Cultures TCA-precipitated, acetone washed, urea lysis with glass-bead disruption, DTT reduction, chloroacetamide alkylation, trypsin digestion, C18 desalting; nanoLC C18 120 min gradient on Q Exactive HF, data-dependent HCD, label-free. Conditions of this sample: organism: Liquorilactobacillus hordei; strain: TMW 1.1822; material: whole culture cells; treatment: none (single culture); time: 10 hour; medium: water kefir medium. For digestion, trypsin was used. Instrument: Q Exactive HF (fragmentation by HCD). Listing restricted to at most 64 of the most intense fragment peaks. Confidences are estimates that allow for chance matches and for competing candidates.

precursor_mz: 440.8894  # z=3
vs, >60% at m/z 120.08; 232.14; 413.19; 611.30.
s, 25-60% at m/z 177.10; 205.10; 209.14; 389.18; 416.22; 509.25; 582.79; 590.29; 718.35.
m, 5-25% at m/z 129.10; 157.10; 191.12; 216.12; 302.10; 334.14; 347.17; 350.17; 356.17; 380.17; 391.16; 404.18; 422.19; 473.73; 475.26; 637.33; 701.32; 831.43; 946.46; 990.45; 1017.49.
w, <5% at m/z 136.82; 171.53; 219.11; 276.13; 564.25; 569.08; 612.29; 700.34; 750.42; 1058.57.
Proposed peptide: VGFADIQDKDGR (99%)
PTMs: none | Precursor error: -0.5 ppm | Measured neutral mass: 1319.646 Da
Interpreted peaks:
immonium F	120.08
a2	129.10
b2	157.10
internal GF-28	177.10
internal FA-28	191.12
internal GF	205.10
internal FA	219.11
y2	232.14
internal GFA	276.13
internal FAD	334.14
y3	347.17
internal GFAD	391.16
y7^2	416.22
y8^2	473.73
y4	475.26
y9^2	509.25
y10^2	582.79
y5	590.29
y11^2	611.30
y6-18	700.34
y6-17	701.32
y6	718.35
y7	831.43
y8	946.46
y9	1017.49